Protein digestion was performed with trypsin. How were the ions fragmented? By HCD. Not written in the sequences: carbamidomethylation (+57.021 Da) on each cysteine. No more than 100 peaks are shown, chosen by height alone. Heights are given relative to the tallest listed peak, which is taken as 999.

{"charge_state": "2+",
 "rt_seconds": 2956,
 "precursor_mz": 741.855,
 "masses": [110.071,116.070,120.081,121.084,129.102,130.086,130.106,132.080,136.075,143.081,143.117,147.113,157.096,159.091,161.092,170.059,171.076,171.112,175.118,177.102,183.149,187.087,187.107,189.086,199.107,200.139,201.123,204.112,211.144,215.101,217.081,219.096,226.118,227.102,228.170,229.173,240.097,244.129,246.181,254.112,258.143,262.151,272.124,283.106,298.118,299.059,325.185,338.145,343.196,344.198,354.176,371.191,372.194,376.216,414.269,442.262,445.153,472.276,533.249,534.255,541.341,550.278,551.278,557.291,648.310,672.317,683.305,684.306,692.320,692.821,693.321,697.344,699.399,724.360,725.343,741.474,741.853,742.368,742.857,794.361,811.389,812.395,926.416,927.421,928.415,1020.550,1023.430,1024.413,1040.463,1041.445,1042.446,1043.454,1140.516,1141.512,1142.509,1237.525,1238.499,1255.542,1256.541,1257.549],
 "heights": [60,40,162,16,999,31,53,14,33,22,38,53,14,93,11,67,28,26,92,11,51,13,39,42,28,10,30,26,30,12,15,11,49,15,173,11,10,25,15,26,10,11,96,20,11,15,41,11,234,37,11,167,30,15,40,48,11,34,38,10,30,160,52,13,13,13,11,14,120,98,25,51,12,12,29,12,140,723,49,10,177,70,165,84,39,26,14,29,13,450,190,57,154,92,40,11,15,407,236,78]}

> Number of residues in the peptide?
12 amino acid residues.

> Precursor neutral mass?
1481.695 Da, from (m/z − 1.00728) × 2.

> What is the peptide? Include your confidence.
VKDVN[Deamidated]DNFPMFR [almost certain]

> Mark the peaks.
120.081: immonium F, 121.084: immonium F iso1, 175.118: y1, 187.107: internal-DV-CO, 211.144: b2-NH3, 215.101: internal-DV, 228.170: b2, 229.173: b2 iso1, 244.129: internal-KD, 325.185: b3-H2O, 343.196: b3, 344.198: b3 iso1, 414.269: a4, 442.262: b4, 445.153: internal-DVN[Deamidated]D, 533.249: y4-NH3, 534.255: y4-NH3 iso1, 550.278: y4, 551.278: y4 iso1, 557.291: b5, 672.317: b6, 692.320: y11^2+, 692.821: y11^2+ iso1, 693.321: y11^2+ iso2, 697.344: y5, 741.853: prec^2+, 794.361: y6-NH3, 811.389: y6, 812.395: y6 iso1, 926.416: y7, 927.421: y7 iso1, 1023.430: y8-H2O, 1024.413: y8-NH3, 1041.445: y8, 1042.446: y8 iso1, 1043.454: y8 iso2, 1140.516: y9, 1141.512: y9 iso1, 1142.509: y9 iso2, 1237.525: y10-H2O, 1255.542: y10, 1256.541: y10 iso1, 1257.549: y10 iso2

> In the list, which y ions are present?
y1, y4, y5, y6, y7, y8, y9, y10 and y11.